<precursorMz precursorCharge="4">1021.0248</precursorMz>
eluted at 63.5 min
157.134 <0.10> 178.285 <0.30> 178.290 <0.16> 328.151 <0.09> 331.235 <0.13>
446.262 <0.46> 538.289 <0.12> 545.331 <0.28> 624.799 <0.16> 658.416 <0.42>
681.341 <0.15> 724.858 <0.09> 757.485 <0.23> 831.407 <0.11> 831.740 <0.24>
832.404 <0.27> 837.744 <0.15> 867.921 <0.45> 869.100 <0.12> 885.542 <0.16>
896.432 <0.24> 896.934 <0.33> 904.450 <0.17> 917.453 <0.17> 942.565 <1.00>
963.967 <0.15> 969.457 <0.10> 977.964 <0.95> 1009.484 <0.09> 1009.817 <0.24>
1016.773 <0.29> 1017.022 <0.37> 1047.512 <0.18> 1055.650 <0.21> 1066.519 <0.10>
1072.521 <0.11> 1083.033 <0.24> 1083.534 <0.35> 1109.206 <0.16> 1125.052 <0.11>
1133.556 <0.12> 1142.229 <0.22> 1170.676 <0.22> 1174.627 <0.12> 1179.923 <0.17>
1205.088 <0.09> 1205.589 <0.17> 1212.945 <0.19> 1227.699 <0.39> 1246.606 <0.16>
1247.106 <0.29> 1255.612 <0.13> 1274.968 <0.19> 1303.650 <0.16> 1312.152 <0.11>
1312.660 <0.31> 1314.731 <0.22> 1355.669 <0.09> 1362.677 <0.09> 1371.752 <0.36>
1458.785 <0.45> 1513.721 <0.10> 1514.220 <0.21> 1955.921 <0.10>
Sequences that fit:
- ISEETHHALTELSTNAGYPITE[Methyl]TLSGSGDLGQVLVDAIK [good, 90%]
Mods: methylation on E22
Chemical formula: C177H286N46O64
Theoretical neutral mass: 4080.0539 Da
Error: +4.0 ppm
Explained intensity: 76%
Bond coverage: 24 of 38
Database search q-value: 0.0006
Source protein: Universal stress protein A (uspA, P0AED2)
Residues: 62-100
Observed mass: 4080.070 Da
Annotation:
331.24 y3 +AIK
446.26 y4 +D
545.33 y5 +V
658.42 y6 +L
757.49 y7 +V
885.54 y8 +Q
942.57 y9 +G
1055.65 y10 +L
1170.68 y11 +D
1227.70 y12 +G
1314.73 y13 +S
1371.75 y14 +G
1458.79 y15 +S
624.80 b11++
681.34 b12++ +L
724.86 b13++ +S
832.40 b15++ +TN
867.92 b16++ +A
896.43 b17++ +G
977.96 b18++ +Y
1083.03 b20++ +PI
1133.56 b21++ +T
1205.09 b22++ +E[Methyl]
1255.61 b23++ +T
1312.15 b24++ +L
1355.67 b25++ +S
1513.72 b29++
1009.48 b29+++
969.46 b18-NH3++
1125.05 b21-NH3++
1246.61 b23-H2O++
1247.11 b23-NH3++
1303.65 b24-NH3++
1016.77 precursor-NH3++++
896.93 b17++ M+1
1009.82 b29+++ M+1
1017.02 precursor-NH3++++ M+1
1083.53 b20++ M+1
1205.59 b22++ M+1
1312.66 b24++ M+1
1514.22 b29++ M+1

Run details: Sample: Escherichia coli. The peptides result from digestion with trypsin. Spectra from Orbitrap Fusion Lumos, fragmentation method HCD.